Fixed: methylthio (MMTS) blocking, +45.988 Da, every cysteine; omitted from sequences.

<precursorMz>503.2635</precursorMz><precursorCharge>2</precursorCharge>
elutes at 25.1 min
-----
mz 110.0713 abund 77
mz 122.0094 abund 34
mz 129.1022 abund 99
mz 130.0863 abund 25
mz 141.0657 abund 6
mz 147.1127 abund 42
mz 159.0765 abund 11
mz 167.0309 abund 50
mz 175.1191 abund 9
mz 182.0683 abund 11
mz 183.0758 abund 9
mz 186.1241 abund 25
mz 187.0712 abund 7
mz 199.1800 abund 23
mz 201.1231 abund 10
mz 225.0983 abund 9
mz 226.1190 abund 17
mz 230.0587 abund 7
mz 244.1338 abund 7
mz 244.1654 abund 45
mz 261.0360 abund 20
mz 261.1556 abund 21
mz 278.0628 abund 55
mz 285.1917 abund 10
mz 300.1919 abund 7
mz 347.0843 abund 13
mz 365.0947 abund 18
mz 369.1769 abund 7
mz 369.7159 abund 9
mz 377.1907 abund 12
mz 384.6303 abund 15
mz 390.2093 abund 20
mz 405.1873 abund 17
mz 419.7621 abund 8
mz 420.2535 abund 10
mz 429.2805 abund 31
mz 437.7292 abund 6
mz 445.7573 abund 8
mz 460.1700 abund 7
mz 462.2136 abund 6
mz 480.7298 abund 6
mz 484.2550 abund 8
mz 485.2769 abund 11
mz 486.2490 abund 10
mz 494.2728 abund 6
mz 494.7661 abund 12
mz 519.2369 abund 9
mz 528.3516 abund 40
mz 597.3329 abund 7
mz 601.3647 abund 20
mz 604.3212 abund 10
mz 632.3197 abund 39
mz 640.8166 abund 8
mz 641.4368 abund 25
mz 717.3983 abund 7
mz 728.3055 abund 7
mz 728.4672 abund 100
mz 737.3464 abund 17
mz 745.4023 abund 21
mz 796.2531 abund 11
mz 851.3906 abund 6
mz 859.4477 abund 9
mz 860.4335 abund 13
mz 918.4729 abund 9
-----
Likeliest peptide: CQSLVGKPK
Est. probability: 99%
Competing matches: none
Modifications: only the fixed ones
Calculated mass: 1004.5147 Da
Backbone bonds with an ion: 6 of 8
Protein: Caspase-6 (Casp6, O35397)
Position in protein: 131-139
Species: Rattus norvegicus
Order not fixed by the main ion series: C1-Q2, G6-K7
Interpreted peaks:
y1: 147.11
y2: 244.17
y4: 429.28
y5: 528.35
y6: 641.44
y7: 728.47
b2: 278.06
b3: 365.09
y1-H2O: 129.10
y1-NH3: 130.09
y8-H2O++: 419.76
y8-NH3++: 420.25
b2-NH3: 261.04
b3-H2O: 347.08
b4-H2O: 460.17
a1: 122.01
internal-VGK: 285.19
internal-SLV: 300.19

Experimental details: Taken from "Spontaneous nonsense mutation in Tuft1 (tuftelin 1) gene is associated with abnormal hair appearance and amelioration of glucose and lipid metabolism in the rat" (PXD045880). The sample originates from Rattus norvegicus. For digestion, trypsin was used. The instrument was Orbitrap Exploris 480, and the fragmentation method was HCD.